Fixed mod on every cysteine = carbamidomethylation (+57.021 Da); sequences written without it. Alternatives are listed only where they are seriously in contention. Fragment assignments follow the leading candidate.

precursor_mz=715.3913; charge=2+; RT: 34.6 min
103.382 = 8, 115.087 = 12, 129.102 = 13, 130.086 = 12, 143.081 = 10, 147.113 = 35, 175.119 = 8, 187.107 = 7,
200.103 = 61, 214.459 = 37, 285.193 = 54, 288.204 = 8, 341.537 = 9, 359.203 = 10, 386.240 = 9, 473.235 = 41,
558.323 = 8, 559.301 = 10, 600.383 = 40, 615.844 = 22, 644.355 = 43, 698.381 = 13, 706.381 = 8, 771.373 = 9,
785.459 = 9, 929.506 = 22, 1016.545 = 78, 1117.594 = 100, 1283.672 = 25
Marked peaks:
147.113  y1
558.323  y5
785.459  y7
929.506  y9
1016.545  y10
1117.594  y11
559.301  y11(2+)
615.844  y12(2+)
644.355  y13(2+)
143.081  b2
200.103  b3
1283.672  b14
129.102  y1-H2O
130.086  y1-NH3
115.087  a2
706.381  precursor-H2O(2+)
Top hit: AAGLTSGSARPNTVK, probability 99%
PTMs: none
Formula: C59H104N20O21
Error: -0.3 ppm
Matched intensity: 65%
Bonds covered: 8 of 14
Measured neutral mass: 1428.768 Da
Order not fixed by the main ion series: G7-S8, A9-R10, P11-V14

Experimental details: The peptides come from proteins digested with trypsin. Run on Q Exactive HF.